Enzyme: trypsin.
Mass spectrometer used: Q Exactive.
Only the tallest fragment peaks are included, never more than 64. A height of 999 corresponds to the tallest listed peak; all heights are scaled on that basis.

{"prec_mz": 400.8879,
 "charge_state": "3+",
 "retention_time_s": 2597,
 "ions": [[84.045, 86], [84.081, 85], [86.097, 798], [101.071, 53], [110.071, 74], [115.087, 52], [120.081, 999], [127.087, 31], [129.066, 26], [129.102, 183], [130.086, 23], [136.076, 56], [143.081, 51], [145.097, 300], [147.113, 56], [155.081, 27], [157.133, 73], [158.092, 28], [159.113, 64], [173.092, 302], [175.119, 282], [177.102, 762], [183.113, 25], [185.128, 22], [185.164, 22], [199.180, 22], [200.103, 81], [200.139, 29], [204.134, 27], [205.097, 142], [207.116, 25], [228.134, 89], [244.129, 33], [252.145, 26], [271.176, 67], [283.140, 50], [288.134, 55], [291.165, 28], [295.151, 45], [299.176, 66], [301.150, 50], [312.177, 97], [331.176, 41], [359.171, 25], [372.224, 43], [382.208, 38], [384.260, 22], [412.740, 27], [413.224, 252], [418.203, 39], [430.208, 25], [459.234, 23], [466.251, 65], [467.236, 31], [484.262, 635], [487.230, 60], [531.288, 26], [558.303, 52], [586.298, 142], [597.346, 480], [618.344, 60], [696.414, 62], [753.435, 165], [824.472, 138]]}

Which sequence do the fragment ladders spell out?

A precursor at m/z 400.8879 with charge 3+ means a neutral mass of 1199.642 Da.

y ions in order from the C-terminus, measured from water plus a proton (19.018):
y1 175.119: +156.101 = R
y2 312.177: +137.058 = H
y3 413.224: +101.047 = T
y4 484.262: +71.038 = A
y5 597.346: +113.084 = L/I
y6 696.414: +99.068 = V
y7 753.435: +57.021 = G
y8 824.472: +71.037 = A
Delta mass, final y ion to intact peptide (MH+): 376.18 = a gap, left open

Sequence with mass gaps: {376.18}AGVLATHR. Read L as L or I.

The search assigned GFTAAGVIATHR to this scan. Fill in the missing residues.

Gap 376.18 -> GFTA (376.175)
The peptide's calculated mass is 1199.641 Da.

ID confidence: 99%
Ions assigned:
- y1+, 175.119
- y2+, 312.177
- y3+, 413.224
- y3++, 207.116
- y4+, 484.262
- y5+, 597.346
- y5++, 299.176
- y6+, 696.414
- y7+, 753.435
- y8+, 824.472
- y8++, 412.740
- b2+, 205.097
- y1-NH3+, 158.092
- y2-NH3+, 295.151
- y4-H2O+, 466.251
- y4-NH3+, 467.236
- b3-H2O+, 288.134
- b4-H2O+, 359.171
- b5-H2O+, 430.208
- b6-H2O+, 487.230
- b7-H2O+, 586.298
- a2+, 177.102
- internal-AG-CO, 101.071
- internal-AA-CO, 115.087
- internal-AG, 129.066
- internal-AA, 143.081
- internal-TA-CO, 145.097
- internal-TA-H2O, 155.081
- internal-IA-CO, 157.133
- internal-TA, 173.092
- internal-IA, 185.128
- internal-AAG, 200.103
- internal-AGV, 228.134
- internal-TAA, 244.129
- internal-TAAG, 301.150
- immonium L/I, 86.097
- immonium H, 110.071
- immonium F, 120.081